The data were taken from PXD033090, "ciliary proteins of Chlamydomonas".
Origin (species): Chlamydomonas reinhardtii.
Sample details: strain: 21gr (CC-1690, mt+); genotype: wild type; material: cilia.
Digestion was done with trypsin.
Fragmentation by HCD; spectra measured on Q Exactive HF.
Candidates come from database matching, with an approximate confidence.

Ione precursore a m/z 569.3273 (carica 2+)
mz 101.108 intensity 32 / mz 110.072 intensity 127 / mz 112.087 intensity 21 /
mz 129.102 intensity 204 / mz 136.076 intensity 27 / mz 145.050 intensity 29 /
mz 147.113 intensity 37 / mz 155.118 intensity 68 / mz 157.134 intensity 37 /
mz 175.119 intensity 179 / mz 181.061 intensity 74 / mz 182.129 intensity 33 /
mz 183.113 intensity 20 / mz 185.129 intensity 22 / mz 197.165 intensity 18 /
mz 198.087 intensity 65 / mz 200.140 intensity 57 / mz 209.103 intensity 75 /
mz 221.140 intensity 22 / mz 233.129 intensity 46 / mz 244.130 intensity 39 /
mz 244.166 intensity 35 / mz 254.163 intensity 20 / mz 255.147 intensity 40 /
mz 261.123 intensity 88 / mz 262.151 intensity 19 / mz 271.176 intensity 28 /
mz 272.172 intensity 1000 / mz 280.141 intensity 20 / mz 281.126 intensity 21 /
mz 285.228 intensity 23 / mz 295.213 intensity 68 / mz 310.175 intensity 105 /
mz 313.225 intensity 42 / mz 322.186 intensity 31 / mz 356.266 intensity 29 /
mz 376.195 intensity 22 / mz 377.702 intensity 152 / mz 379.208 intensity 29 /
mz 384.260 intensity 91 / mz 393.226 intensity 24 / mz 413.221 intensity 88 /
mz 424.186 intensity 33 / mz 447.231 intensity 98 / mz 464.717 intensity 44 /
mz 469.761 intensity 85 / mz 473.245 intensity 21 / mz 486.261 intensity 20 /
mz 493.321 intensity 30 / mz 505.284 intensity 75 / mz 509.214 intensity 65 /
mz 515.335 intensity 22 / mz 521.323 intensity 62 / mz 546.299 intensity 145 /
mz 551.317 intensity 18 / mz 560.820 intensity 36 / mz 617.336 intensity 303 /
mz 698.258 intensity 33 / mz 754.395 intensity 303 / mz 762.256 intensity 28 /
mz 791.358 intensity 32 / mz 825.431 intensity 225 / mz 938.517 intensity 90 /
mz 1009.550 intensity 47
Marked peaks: 101.108 [a1]; 110.072 [imm(H)]; 112.087 [imm(R-17)]; 157.134 [internal-AI-28]; 175.119 [y1]; 182.129 [b2-18]; 183.113 [b2-17]; 185.129 [internal-AI]; 200.140 [b2]; 209.103 [internal-AH]; 262.151 [y2]; 280.141 [internal-AHA]; 285.228 [a3]; 295.213 [b3-18]; 313.225 [b3]; 322.186 [internal-IAH]; 356.266 [a4]; 376.195 [y3]; 377.702 [y7^2]; 379.208 [internal-AHAV]; 384.260 [b4]; 393.226 [internal-AIAH]; 413.221 [y8^2]; 447.231 [y4]; 469.761 [y9^2]; 493.321 [a5]; 505.284 [y10^2]; 521.323 [b5]; 546.299 [y5]; 560.820 [p-17^2]; 617.336 [y6]; 754.395 [y7]; 825.431 [y8]; 938.517 [y9]; 1009.550 [y10]
Peptide candidates:
  KAIAHAVANSR, 99%
Modifications: none; Elemental formula: C48H84N18O14; Theoretical neutral mass: 1136.6414 Da; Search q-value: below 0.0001; Protein match: Tektin (CHLREDRAFT_24358, A8J8F6); Species: Chlamydomonas reinhardtii; Neutral mass: 1136.640 Da